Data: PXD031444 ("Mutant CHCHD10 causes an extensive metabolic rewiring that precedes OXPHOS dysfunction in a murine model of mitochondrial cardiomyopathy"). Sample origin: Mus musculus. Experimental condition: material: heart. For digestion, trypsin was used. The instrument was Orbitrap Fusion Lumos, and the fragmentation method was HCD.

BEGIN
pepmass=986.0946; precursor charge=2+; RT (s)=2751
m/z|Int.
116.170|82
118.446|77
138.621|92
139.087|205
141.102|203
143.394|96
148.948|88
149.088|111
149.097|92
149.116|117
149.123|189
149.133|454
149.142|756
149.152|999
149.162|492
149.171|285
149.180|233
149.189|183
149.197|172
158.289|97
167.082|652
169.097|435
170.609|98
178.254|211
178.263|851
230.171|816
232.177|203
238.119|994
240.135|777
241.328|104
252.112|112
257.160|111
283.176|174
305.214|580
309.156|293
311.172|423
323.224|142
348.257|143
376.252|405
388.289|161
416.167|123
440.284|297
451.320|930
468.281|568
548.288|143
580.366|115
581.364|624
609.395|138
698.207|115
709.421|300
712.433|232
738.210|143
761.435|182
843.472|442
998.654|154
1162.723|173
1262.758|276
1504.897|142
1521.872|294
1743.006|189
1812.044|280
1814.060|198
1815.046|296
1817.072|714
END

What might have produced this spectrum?
(tmtpro)-YLQTYK(tmtpro)DK(tmtpro) [95%]

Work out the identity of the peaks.
305.21 is tag ion | 440.28 is a1 | 451.32 is y1 | 468.28 is b1 | 581.36 is b2 | 709.42 is b3 | 998.65 is y3 | 1262.76 is y5

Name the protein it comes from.
Sarcalumenin (Srl, Q7TQ48), residues 349 to 356.

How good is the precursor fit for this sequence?
From the calculated m/z, 986.0902, an error of +4.5 ppm follows.

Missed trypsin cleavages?
Uncut after K6; total 1.